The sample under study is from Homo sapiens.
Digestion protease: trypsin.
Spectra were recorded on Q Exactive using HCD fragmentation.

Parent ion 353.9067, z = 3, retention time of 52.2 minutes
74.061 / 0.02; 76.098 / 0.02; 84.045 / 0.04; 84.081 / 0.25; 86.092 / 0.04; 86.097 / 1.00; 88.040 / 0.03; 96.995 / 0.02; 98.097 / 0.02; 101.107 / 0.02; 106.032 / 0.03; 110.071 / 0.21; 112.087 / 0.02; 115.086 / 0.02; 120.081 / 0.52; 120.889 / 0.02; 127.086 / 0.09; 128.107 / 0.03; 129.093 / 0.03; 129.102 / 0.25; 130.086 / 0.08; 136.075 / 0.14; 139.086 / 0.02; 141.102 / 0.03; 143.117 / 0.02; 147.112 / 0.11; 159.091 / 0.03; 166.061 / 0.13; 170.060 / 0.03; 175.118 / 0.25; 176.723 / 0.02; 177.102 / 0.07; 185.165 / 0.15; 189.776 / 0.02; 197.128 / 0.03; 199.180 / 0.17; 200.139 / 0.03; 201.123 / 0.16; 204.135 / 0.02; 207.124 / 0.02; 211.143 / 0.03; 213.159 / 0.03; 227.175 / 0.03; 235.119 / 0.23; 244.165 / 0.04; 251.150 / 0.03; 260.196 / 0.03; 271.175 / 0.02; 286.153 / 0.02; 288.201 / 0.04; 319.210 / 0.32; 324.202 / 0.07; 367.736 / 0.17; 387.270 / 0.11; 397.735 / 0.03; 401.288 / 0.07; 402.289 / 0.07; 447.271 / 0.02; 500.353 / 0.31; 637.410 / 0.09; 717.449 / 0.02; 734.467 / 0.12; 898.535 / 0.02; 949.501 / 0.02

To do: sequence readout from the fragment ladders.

The precursor's neutral mass is 1058.698 Da, given m/z 353.9067 and charge 3+.

y fragments, read from the C-terminus, starting with one water and one proton (19.018):
y1 175.118: +156.100 = R
y2 288.201: +113.083 = L/I
y3 387.270: +99.069 = V
y4 500.353: +113.083 = L/I
y5 637.410: +137.057 = H
y6 734.467: +97.057 = P
Spacing between the final y ion and MH+: 325.24 = a gap of unknown composition

Putting the steps together: <325.24>PHLVLR. This is not a full sequence. L = Leu or Ile.

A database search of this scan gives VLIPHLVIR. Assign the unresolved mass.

325.24: VLI, 325.237 by calculation
Its calculated mass is 1058.696 Da, and the precursor gives 1058.698.

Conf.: 99%
Fragment ions:
- imm L/I, 86.097
- imm H, 110.071
- imm R-NH3, 112.087
- y_1, 175.118
- a_2, 185.165
- int. LI-CO, 199.180
- int. PH-CO, 207.124
- int. IP, 211.143
- b_2, 213.159
- int. LI, 227.175
- int. PH, 235.119
- int. HL, 251.150
- y_2-NH3, 271.175
- y_2, 288.201
- y_5^2, 319.210
- y_6^2, 367.736
- y_3, 387.270
- int. PHLV, 447.271
- y_4, 500.353
- y_5, 637.410
- y_6, 734.467